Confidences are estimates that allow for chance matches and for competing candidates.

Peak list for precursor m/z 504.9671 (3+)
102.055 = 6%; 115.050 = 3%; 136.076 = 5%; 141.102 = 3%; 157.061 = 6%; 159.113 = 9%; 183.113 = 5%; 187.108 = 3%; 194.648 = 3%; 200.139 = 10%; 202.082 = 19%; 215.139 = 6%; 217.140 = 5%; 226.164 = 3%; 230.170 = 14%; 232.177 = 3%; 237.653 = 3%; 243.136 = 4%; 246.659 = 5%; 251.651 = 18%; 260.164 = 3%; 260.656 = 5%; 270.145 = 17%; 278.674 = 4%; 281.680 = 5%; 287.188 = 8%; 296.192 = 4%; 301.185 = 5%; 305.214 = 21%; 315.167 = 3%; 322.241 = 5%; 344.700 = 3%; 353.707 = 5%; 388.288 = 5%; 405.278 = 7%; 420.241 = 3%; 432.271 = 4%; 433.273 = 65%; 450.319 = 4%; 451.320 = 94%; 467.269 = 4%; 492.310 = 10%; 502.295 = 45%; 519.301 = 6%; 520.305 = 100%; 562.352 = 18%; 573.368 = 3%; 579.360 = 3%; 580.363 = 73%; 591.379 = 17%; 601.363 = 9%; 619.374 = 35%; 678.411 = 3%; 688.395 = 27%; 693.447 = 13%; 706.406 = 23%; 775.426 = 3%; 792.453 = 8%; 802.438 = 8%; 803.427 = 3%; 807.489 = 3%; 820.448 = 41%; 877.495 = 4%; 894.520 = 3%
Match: (tmtpro)-QSVSNLEK(tmtpro)
How sure: 99%
Elemental formula: C53[13C]14H115N13[15N]4O21
Monoisotopic mass: 1511.8805 Da
Matched intensity: 79%
Backbone bonds with an ion: 7 of 7
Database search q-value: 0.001
From protein: Myosin-9 (Myh9, Q8VDD5)
Protein positions: 1434-1441
Protein's organism: Mus musculus
Precursor neutral mass: 1511.879 Da
Fragment ions:
102.055 imm E
159.113 internal SV-CO
187.108 internal SV
202.082 internal SN
215.139 internal LE-CO
226.164 y1^2
243.136 internal LE
281.680 y2-H2O^2
305.214 tag ion
315.167 internal SNL
405.278 a1
433.273 b1
451.320 y1
492.310 a2
502.295 b2-H2O
520.305 b2
562.352 y2-H2O
580.363 y2
591.379 a3
601.363 b3-H2O
619.374 b3
678.411 a4
688.395 b4-H2O
693.447 y3
706.406 b4
792.453 a5
802.438 b5-H2O
803.427 b5-NH3
807.489 y4
820.448 b5
877.495 y5-NH3
894.520 y5

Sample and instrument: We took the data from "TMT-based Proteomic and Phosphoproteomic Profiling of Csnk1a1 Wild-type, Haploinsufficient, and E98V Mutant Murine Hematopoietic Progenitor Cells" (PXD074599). The origin of the sample is Mus musculus. Recorded for this sample: material: hematopoietic progenitor cells; extract: total proteome; mixed genotypes: Csnk1a1 wild type, heterozygous floxed, haploinsufficient, E98V mutant; fraction: 28. The digestion used trypsin. Peptides were fragmented with HCD and the spectra were recorded on Orbitrap Exploris 480.